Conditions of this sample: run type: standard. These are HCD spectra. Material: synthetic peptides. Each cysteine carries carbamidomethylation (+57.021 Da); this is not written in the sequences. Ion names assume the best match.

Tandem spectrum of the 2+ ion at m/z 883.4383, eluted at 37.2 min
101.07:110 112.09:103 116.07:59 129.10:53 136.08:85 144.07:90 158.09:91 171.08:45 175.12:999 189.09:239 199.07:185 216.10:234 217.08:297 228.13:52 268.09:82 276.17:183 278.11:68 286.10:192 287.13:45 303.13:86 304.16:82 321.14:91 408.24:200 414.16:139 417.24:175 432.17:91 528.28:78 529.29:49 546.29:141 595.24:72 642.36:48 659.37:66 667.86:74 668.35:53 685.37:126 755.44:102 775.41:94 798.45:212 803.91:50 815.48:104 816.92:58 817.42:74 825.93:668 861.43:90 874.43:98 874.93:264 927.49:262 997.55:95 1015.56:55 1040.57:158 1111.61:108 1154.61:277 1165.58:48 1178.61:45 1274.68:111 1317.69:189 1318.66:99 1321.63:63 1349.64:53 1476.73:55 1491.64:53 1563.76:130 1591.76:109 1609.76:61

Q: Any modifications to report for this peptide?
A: No, none to report.

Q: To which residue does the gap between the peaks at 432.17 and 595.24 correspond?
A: gap=163.07; residue=tyrosine (Y); residue mass=163.06

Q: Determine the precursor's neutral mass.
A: (m/z − 1.00728) × 2 = 1764.862 Da.

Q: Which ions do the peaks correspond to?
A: y1 (175.12) | y2 (304.16) | y3 (417.24) | y4 (546.29) | y6 (815.48) | y10²⁺ (667.86) | y12²⁺ (775.41) | y13²⁺ (825.93) | b2 (217.08) | b4 (432.17) | b5 (595.24) | b11 (1349.64) | b13 (1591.76) | y1-NH3 (158.09) | y2-NH3 (287.13) | y4-H2O (528.28) | y5-NH3 (685.37) | y6-NH3 (798.45) | y7-NH3 (927.49) | y8-NH3 (1040.57) | y9-NH3 (1154.61) | y10-NH3 (1317.69) | y13-H2O²⁺ (816.92) | y13-NH3²⁺ (817.42) | b2-H2O (199.07) | b3-H2O (286.10) | b4-H2O (414.16) | a2 (189.09) | a13 (1563.76) | p-H2O²⁺ (874.43) | p-NH3²⁺ (874.93) | int SQ (216.10) | int NL (228.13) | int YN (278.11) | Q immonium (101.07) | R-NH3 immonium (112.09) | Y immonium (136.08)

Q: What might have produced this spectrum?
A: DTSQYNLEIRELER (0.99)

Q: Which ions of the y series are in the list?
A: y1, y2, y3, y4, y6, y10, y12 and y13.